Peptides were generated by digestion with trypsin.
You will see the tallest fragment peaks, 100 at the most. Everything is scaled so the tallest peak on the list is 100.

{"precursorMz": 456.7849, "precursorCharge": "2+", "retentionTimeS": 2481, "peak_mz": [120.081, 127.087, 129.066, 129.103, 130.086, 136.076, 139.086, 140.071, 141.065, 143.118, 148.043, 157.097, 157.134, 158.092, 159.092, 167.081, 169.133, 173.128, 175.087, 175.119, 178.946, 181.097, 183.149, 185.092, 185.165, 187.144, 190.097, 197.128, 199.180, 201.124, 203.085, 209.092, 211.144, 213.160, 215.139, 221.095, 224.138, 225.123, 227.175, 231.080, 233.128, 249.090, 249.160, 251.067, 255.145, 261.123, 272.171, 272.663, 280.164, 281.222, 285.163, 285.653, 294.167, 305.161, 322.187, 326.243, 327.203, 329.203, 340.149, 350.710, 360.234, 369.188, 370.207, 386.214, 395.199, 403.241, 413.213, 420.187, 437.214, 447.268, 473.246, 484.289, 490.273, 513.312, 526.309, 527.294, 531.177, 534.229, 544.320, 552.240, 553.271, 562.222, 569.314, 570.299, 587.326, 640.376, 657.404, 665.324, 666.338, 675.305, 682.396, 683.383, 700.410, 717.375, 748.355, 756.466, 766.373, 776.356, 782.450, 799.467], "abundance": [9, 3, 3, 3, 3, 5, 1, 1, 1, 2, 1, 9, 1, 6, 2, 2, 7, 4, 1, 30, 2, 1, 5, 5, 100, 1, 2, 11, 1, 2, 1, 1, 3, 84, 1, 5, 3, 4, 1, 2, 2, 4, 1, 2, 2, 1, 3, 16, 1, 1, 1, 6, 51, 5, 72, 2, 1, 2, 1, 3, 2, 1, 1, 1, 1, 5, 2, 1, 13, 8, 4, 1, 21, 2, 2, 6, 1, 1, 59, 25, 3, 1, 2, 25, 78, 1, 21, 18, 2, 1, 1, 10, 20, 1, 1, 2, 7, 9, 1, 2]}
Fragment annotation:
y1 +R	175.119
y3 +GK[Carbamyl]	403.241
y4 +S	490.273
y5 +P	587.326
y5^2	294.167
y6 +L	700.410
y6^2	350.710
b2 +LV	213.160
b3 +L	326.243
y1-17	158.092
y3-17	386.214
y4-17	473.246
y5-18	569.314
y5-17	570.299
y5-18^2	285.163
y5-17^2	285.653
y6-18	682.396
y6-17	683.383
y7-17	782.450
a2	185.165
int PS-28	157.097
int PS-18	167.081
int LP-28	183.149
int PS	185.092
int LP	211.144
int PSGK[Carbamyl]	413.213
Best match: LVLPSGK[Carbamyl]R (prob. 90%)
Chemical formula: C40H73N13O11
Calculated monoisotopic mass: 911.5553 Da
Precursor mass error: -0.0 ppm
Explained intensity: 54%
Bonds covered: 5 of 7
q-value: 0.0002
Protein: Calmodulin (PTSG_03268, F2U4P7)
Location: 109-116